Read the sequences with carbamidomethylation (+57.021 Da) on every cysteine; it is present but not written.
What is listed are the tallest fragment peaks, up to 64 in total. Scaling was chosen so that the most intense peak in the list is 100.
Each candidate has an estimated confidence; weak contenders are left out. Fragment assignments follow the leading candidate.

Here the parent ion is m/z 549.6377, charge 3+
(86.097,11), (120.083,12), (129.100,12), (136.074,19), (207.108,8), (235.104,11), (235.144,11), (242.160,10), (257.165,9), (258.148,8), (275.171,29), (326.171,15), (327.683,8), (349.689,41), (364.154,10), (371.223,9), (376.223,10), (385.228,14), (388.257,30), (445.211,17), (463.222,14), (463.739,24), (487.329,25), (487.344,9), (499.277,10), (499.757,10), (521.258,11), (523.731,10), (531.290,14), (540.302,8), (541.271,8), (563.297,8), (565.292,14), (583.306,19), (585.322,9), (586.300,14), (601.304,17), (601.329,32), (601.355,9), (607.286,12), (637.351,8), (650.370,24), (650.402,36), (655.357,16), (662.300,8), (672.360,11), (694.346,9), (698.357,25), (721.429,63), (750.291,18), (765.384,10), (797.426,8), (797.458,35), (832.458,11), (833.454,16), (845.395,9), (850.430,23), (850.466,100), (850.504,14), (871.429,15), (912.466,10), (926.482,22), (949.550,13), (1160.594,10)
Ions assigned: 275.171 (y2 +QK), 388.257 (y3 +I), 487.329 (y4 +V), 721.429 (y6 +AY), 850.466 (y7 +E), 949.550 (y8 +V), 371.223 (b3 +LKE), 601.329 (b5 +TE), 349.689 (b6++ +P), 797.426 (b7 +V), 926.482 (b8 +E), 463.739 (b8++), 1160.594 (b10 +AY), 258.148 (y2-NH3), 832.458 (y7-H2O), 833.454 (y7-NH3), 694.346 (y12-H2O++), 583.306 (b5-H2O), 326.171 (internal EPV), 376.223 (internal YVI), 86.097 (imm L/I), 136.074 (imm Y)
Peptide candidates: {"LKETEPVEAYVIQK": "99%"}
Chemical formula: C75H123N17O24
Precursor mass error: -0.9 ppm
Matched intensity: 48%
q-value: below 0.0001
Protein: Microtubule-associated protein 1B (MAP1B, P46821)
Location: 867-880
Taxon: Homo sapiens
Observed mass: 1645.891 Da
Residues the ladder does not order: L1-E3, T4-E5, A9-Y10, Q13-K14

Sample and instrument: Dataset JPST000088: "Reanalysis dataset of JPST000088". Sampled organism(s): Homo sapiens. enzyme=trypsin. Acquisition instrument: TripleTOF 5600.